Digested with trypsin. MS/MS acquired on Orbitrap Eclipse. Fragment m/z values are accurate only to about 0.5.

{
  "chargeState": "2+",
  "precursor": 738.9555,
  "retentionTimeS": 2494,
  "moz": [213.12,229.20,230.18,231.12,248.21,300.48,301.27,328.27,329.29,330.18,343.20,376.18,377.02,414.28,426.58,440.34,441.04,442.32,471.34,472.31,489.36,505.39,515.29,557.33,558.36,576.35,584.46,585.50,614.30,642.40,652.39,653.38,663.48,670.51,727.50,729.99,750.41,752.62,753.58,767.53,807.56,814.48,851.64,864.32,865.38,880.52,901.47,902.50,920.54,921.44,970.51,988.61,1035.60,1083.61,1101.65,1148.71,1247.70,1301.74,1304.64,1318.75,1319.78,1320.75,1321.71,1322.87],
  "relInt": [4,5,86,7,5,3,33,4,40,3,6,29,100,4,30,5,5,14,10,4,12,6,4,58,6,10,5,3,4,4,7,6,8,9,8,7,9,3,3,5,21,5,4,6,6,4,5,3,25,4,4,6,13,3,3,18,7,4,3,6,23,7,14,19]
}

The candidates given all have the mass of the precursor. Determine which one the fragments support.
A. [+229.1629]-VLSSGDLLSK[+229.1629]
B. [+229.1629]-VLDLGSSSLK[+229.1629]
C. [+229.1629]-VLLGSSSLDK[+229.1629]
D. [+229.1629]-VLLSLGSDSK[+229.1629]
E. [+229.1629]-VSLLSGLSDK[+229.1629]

Option B, [+229.1629]-VLDLGSSSLK[+229.1629]. Matches (b and y ions) = 8 for A, 18 for B, 7 for C, 7 for D and 5 for E.

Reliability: 99%
Fragment ions: 376.18 = y1; 489.36 = y2; 576.35 = y3; 663.48 = y4; 750.41 = y5; 807.56 = y6; 920.54 = y7; 1035.60 = y8; 1148.71 = y9; 329.29 = b1; 442.32 = b2; 557.33 = b3; 670.51 = b4; 727.50 = b5; 814.48 = b6; 901.47 = b7; 988.61 = b8; 1101.65 = b9; 471.34 = y2-H2O; 652.39 = b4-H2O; 970.51 = b8-H2O; 1083.61 = b9-H2O; 301.27 = a1; 414.28 = a2; 642.40 = a4; 729.99 = precursor-H2O++; 921.44 = y7 isotope